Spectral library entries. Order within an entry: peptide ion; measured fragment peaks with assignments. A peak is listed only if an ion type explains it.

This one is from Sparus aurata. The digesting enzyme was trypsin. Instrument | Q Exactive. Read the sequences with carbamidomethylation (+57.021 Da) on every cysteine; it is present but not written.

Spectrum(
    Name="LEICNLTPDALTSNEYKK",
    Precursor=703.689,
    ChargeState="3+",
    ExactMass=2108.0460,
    mz_values=np.array([147.112, 215.138, 243.133, 275.206, 284.123, 300.154, 329.180, 388.163, 432.169, 438.269, 489.210, 501.246, 602.290, 630.289, 633.321, 681.357, 683.843, 743.371, 768.384, 869.432, 982.519, 1168.581, 1247.625, 1248.611, 1265.632, 1366.679]),
    intensity_values=np.array([159, 715, 828, 94, 237, 312, 91, 308, 127, 102, 138, 70, 68, 75, 292, 96, 207, 73, 247, 475, 116, 127, 74, 76, 1000, 187]),
    annotation=["y1+", "a2+", "b2+", "y2+", "int. PDA", "int. DAL", "int. NLT", "int. ICN", "int. TSNE", "y3+", "int. CNLT", "int. ICNL", "a5+", "b5+", "y11++", "y5+", "y12++", "b6+", "y6+", "y7+", "y8+", "y10+", "y11-H2O+", "y11-NH3+", "y11+", "y12+"]
)
ID confidence: confident, 99%